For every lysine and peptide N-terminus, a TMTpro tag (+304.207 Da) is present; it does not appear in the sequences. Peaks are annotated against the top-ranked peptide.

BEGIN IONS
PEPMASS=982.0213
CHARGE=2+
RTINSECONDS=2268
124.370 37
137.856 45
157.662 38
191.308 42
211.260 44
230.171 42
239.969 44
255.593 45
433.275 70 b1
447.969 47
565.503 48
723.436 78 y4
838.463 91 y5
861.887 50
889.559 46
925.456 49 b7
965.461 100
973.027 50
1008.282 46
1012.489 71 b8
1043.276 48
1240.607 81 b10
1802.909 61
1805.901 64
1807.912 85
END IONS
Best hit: QSSSSGSSIDQGSK
ID confidence: 0.90
Elemental formula: C67[13C]14H137N19[15N]4O32; Calculated mass: 1962.0151 Da; Error: +6.6 ppm; Explained intensity: 31%; Backbone bonds with an ion: 5 of 13; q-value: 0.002; Taxon: Mus musculus; Observed mass: 1962.028 Da

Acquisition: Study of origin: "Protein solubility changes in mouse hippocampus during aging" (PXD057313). Species sampled: Mus musculus. The study examines how protein solubility changes in the mouse hippocampus during aging, profiling soluble and insoluble protein fractions. Samples from different ages and fractions were labelled with 18-plex TMT, pooled, and fractionated by basic pH reverse phase chromatography, so each run holds all conditions. Sample details: run type: fraction series; material: hippocampus; fraction: 34. Protease used: trypsin. Run on Orbitrap Exploris 480, fragmented with HCD.